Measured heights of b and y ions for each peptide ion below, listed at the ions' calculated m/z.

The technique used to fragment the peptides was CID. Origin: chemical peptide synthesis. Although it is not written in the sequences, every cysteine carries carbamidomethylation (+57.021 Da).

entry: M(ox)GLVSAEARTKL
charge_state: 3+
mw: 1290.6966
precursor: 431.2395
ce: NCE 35
productMz: [132.10,181.13,205.06,259.18,260.20,294.70,318.15,359.22,361.24,417.22,438.25,466.24,487.79,504.25,516.76,517.35,544.33,572.84,575.29,580.81,588.38,704.33,717.43,775.37,788.46,875.49,931.47,974.56,1032.51]
rel: [14,10,66,3,8,166,150,27,12,39,267,8,999,7,9,11,122,190,8,63,28,14,19,1,8,8,1,1,1]
ann: ["y1","y3++","b2","y4++","y2","y5++","b3","y6++","y3","b4","y8++","b9++","y9++","b5","b10++","y4","y10++","y11++","b6","b11++","y5","b7","y6","b8","y7","y8","b9","y9","b10"]

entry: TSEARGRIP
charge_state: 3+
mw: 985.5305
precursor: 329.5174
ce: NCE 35
productMz: [116.07,189.09,193.13,229.15,273.14,299.69,318.13,335.21,379.70,385.26,399.73,436.24,442.28,443.25,545.27]
rel: [18,120,1,13,18,177,195,125,13,1,985,202,21,999,4]
ann: ["y1","b2","y3++","y2","b5++","y5++","b3","y6++","b7++","y3","y7++","b8++","y4","y8++","b5"]

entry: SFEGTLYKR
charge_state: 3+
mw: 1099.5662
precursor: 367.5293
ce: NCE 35
productMz: [152.11,175.12,235.11,290.18,303.21,340.71,421.17,433.74,463.73,466.28,507.27,522.22,579.36,635.30,737.43]
rel: [1,2,125,9,5,3,1,999,1,14,80,1,5,1,1]
ann: ["y2++","y1","b2","y4++","y2","y5++","b4","y7++","b8++","y3","y8++","b5","y4","b6","y6"]

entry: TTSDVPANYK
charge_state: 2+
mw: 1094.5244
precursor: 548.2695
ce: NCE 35
productMz: [203.10,290.13,310.18,346.19,405.16,424.22,447.22,495.26,497.75,504.23,592.31,601.28,672.32,691.38,786.36,806.40,893.44,949.43,994.48]
rel: [249,3,30,3,92,16,75,22,36,380,999,9,7,141,20,130,922,25,3]
ann: ["b2","b3","y2","y6++","b4","y3","y8++","y4","y9++","b5","y5","b6","b7","y6","b8","y7","y8","b9","y9"]